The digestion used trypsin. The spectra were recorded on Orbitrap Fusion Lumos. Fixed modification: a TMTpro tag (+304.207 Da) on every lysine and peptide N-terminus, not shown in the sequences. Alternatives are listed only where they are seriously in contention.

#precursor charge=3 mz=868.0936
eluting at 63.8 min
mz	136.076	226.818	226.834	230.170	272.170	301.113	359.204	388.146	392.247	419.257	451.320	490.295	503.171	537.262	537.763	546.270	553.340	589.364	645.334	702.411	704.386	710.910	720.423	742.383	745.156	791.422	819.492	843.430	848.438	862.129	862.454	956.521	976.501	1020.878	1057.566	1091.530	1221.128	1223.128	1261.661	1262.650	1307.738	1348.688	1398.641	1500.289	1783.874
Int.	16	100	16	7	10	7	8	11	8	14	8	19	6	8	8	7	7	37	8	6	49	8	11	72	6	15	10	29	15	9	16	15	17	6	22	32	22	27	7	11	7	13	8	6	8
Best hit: NAVDSGQDYSGFTLTPSAQSPR
Confidence in the match: 99%
PTMs: only the fixed ones
Precursor mass error: -1.6 ppm
Intensity explained: 56%
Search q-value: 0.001
Neutral mass: 2601.259 Da
Specificity: one end was not made by the enzyme
Order not shown by the fragments: S17-Q19, P21-R22
Fragment matches: immonium Y at 136.076, y2 at 272.170, int(GQD) at 301.113, y3 at 359.204, int(DSGQ) at 388.146, b1 at 419.257, b2 at 490.295, b3 at 589.364, y6 at 645.334, b4 at 704.386, y7 at 742.383, b5 at 791.422, y8 at 843.430, b6 at 848.438, y9 at 956.521, b7 at 976.501, y10 at 1057.566, b8 at 1091.530, y12 at 1261.661, y13 at 1348.688, b11 at 1398.641